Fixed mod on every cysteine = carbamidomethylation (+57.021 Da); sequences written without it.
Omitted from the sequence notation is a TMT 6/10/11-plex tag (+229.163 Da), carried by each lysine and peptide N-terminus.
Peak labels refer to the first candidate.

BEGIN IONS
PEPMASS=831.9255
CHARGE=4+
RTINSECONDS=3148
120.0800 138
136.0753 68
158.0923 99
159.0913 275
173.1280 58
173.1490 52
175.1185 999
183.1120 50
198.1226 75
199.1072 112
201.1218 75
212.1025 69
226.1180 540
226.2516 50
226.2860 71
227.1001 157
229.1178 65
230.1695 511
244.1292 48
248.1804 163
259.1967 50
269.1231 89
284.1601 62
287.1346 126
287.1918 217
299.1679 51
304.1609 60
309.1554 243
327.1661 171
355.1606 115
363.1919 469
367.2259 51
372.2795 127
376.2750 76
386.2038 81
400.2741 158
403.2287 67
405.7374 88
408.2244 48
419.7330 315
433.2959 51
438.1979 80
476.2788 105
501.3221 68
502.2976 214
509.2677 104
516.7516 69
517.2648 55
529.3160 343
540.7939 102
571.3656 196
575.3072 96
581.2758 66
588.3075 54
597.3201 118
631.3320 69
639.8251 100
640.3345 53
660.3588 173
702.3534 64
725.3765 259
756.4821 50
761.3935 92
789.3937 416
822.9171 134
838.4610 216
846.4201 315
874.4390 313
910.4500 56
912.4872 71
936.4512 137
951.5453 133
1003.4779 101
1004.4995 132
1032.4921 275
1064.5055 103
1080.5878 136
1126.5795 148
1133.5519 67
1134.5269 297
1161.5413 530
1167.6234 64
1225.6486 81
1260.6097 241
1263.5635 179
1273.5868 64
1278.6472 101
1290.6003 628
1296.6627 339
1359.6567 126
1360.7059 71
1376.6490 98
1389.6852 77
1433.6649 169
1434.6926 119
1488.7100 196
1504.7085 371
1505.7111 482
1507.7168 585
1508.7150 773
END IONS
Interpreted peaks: 120.0800 immonium F | 158.0923 y(1)-NH3 | 175.1185 y(1) | 230.1695 intact tag | 299.1679 b(3)²⁺ | 309.1554 internal PQT-H2O | 327.1661 internal PQT | 355.1606 internal EPQ | 363.1919 b(4)²⁺ | 367.2259 b(1) | 386.2038 y(3)-NH3 | 403.2287 y(3) | 419.7330 b(5)²⁺ | 476.2788 b(6)²⁺ | 517.2648 y(4) | 540.7939 b(7)²⁺ | 575.3072 b(8)-H2O²⁺ | 588.3075 y(5) | 597.3201 b(3) | 639.8251 b(9)-H2O²⁺ | 702.3534 y(6) | 725.3765 b(4) | 761.3935 b(11)²⁺ | 789.3937 y(7) | 838.4610 b(5) | 936.4512 y(8) | 951.5453 b(6) | 1064.5055 y(9) | 1080.5878 b(7) | 1167.6234 b(8) | 1273.5868 y(11)-NH3 | 1278.6472 b(9)-H2O | 1290.6003 y(11) | 1296.6627 b(9) | 1360.7059 b(22)-NH3²⁺ | 1389.6852 y(12)
Possible peptides:
1. HTEQLLESEPQTVTLVPEQFSNANIDR, probability 0.99
PTMs: only the fixed ones | Molecular formula: C141[13C]4H231N38[15N]O50 | Precursor mass error: -3.2 ppm | Matched intensity: 40% | Bond coverage: 19 of 26 | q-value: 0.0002 | Protein's organism: Homo sapiens | Measured neutral mass: 3323.673 Da

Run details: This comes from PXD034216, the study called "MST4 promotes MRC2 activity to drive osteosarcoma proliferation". The origin of the sample is Homo sapiens. Sample details: strain: SaOS-2; material: osteosarcoma cells; tmt mix: MST4 overexpression and empty vector control, three replicates each. The protein sample was treated with trypsin for digestion. MS/MS on Orbitrap Fusion, fragmentation by HCD.